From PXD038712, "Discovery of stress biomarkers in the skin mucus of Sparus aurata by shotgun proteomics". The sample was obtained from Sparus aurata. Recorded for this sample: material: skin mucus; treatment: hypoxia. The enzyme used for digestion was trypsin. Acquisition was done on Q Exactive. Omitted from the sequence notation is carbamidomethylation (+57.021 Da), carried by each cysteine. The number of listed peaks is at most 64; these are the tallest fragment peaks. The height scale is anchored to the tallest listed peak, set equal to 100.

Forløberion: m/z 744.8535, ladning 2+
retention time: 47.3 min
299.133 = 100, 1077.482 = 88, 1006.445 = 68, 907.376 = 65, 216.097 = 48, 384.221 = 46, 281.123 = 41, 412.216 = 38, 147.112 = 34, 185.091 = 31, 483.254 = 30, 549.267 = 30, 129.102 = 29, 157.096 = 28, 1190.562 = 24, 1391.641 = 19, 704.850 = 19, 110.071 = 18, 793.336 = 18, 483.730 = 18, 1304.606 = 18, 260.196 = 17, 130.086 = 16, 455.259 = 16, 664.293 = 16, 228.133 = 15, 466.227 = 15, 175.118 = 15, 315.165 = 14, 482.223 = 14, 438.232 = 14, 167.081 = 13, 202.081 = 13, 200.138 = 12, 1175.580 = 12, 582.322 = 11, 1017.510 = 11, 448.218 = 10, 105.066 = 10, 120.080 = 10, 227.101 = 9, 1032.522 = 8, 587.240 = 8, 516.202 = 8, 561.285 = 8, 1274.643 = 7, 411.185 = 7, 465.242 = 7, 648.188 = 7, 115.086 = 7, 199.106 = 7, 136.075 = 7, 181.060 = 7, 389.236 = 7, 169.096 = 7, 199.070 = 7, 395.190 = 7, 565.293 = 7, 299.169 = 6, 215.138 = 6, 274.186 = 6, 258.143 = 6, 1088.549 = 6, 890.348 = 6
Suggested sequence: PSNLAVNEDCELK
Probability: 99%
Mods: only the fixed ones
Formula: C61H101N17O24S
Theoretical neutral mass: 1487.6926 Da
Explained intensity: 74%
Bond coverage: 12 of 12
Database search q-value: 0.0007
Neutral mass: 1487.692 Da
Identified fragments: y(1)-H2O 129.102 | y(1)-NH3 130.086 | y(1) 147.112 | a(2) 157.096 | b(2)-H2O 167.081 | b(2) 185.091 | int(NL-CO) 200.138 | int(SN) 202.081 | int(NL) 228.133 | y(2) 260.196 | b(3)-H2O 281.123 | b(3) 299.133 | int(NLA) 299.169 | int(SNL) 315.165 | a(4) 384.221 | y(3) 389.236 | b(4)-NH3 395.190 | b(4) 412.216 | a(5) 455.259 | b(5)-H2O 465.242 | b(5)-NH3 466.227 | b(5) 483.254 | y(4) 549.267 | b(6)-NH3 565.293 | b(6) 582.322 | y(5) 664.293 | y(6) 793.336 | y(7)-NH3 890.348 | y(7) 907.376 | y(8) 1006.445 | y(9) 1077.482 | y(10) 1190.562 | y(11) 1304.606 | y(12) 1391.641